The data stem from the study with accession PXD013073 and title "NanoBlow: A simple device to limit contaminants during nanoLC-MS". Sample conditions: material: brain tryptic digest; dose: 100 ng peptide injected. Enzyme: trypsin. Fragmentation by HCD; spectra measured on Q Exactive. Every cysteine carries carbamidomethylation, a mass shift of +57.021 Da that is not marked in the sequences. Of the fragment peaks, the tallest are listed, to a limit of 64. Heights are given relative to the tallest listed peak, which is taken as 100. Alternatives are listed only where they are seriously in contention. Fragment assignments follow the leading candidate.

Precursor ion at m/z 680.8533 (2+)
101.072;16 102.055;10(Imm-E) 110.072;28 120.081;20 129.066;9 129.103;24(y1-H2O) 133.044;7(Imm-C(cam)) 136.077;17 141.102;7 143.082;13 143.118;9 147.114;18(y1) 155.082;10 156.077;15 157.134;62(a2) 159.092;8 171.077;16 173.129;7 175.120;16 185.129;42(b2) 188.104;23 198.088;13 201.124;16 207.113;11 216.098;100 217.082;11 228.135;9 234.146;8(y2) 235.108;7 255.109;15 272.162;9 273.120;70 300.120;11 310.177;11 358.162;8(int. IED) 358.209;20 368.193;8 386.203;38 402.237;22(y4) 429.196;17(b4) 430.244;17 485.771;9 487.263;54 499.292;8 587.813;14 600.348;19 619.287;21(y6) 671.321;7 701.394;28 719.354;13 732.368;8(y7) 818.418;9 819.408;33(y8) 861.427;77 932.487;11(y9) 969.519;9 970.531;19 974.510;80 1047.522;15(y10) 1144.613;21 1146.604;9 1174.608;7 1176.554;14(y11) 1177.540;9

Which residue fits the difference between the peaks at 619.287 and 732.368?
Between the peaks lies a gap of 113.081, matching leucine or isoleucine (L/I), for which the residue mass is 113.084.

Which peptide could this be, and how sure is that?
AIEDISLGCPASK
Match probability: 0.90

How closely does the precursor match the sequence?
That is an error of +15.9 ppm, since the calculated m/z is 680.8425.

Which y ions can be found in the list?
y1, y2, y4, y6, y7, y8, y9, y10 and y11.